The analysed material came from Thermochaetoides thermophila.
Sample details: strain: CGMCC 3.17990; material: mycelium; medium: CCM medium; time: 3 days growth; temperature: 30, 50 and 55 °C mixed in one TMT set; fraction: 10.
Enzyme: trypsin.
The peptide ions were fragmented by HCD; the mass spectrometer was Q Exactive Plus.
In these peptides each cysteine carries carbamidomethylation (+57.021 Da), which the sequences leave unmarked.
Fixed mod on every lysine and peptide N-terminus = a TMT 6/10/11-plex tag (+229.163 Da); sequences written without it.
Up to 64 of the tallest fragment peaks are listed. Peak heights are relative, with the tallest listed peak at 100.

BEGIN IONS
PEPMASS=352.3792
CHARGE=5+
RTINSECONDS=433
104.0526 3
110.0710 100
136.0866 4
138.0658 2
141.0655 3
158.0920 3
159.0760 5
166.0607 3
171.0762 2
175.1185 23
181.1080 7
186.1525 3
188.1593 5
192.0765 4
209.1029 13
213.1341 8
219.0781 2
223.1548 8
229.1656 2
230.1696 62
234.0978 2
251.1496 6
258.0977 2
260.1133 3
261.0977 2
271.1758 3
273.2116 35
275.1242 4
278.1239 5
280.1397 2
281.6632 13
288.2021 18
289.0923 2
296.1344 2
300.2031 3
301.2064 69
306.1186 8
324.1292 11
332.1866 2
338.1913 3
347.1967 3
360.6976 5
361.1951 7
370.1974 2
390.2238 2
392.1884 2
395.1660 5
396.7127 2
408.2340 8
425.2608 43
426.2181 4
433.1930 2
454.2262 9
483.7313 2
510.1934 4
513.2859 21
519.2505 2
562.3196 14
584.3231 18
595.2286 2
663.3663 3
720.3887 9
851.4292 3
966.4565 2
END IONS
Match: APDAHADMGTHHIR [very high]
Molecular formula: C71[13C]4H117N24[15N]O22S
Species: Chaetomium thermophilum
Measured neutral mass: 1756.860 Da
Peak annotations: imm M = 104.0526, imm H = 110.0710, int. GT-H2O = 141.0655, y1-NH3 = 158.0920, int. GT = 159.0760, y1 = 175.1185, int. AH-CO = 181.1080, int. AH = 209.1029, y3^2 = 213.1341, int. HI-CO = 223.1548, tag ion = 230.1696, int. HI = 251.1496, y2-NH3 = 271.1758, a1 = 273.2116, int. HH = 275.1242, int. GTH-H2O = 278.1239, int. AHA = 280.1397, y4^2 = 281.6632, y2 = 288.2021, int. GTH = 296.1344, b1 = 301.2064, int. DAH = 324.1292, y5^2 = 332.1866, y6^2 = 360.6976, b5^2 = 361.1951, y10^3 = 392.1884, int. DAHA = 395.1660, b6^2 = 396.7127, y3-NH3 = 408.2340, y3 = 425.2608, y7^2 = 426.2181, int. GTHH = 433.1930, b7^2 = 454.2262, y8^2 = 483.7313, b3 = 513.2859, y9^2 = 519.2505, y4 = 562.3196, b4 = 584.3231, y5 = 663.3663, y6 = 720.3887, y7 = 851.4292, y8 = 966.4565